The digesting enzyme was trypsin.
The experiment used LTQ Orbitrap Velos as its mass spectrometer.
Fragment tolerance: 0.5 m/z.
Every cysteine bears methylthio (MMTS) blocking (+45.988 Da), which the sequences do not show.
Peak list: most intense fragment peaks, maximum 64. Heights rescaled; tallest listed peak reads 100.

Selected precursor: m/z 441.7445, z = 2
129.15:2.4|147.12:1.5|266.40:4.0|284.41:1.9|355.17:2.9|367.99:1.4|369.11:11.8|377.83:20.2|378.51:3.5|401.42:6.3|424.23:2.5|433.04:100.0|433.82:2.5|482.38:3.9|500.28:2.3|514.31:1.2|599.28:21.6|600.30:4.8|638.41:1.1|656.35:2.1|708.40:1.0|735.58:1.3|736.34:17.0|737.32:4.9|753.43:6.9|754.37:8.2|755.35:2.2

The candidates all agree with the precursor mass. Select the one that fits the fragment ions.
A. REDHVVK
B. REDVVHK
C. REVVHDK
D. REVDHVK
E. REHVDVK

Answer: B

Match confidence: 95%
Assignments:
147.12  y1
401.42  b3
500.28  b4
599.28  b5
736.34  b6
369.11  b6^2+
433.04  precursor-H2O^2+
600.30  b5 isotope
737.32  b6 isotope